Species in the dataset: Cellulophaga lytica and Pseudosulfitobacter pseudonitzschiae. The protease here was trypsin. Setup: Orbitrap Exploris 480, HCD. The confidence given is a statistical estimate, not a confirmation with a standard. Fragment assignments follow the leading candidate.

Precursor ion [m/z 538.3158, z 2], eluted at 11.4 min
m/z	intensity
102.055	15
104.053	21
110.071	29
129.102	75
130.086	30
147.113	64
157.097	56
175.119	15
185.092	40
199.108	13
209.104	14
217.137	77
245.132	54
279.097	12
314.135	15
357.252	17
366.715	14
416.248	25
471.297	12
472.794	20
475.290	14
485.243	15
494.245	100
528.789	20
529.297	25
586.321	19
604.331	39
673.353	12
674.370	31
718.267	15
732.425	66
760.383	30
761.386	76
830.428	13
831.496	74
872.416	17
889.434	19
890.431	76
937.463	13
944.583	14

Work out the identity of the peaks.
{"102.055": "E immonium", "104.053": "M immonium", "129.102": "y1-H2O", "130.086": "y1-NH3", "147.113": "y1", "217.137": "a2", "245.132": "b2", "366.715": "y7^2", "416.248": "y8^2", "472.794": "y9^2", "475.290": "y5", "529.297": "precursor-H2O^2", "586.321": "y6-H2O", "604.331": "y6", "732.425": "y7", "830.428": "b8", "831.496": "y8", "944.583": "y9"}

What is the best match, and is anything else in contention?
  MLVKEGATVK, high, 99%
Probably mixed in: SPESSDNPIK [z=2] - b2 185.092, b3 314.135, y3 357.252, y4 471.297, y6 673.353, y7 760.383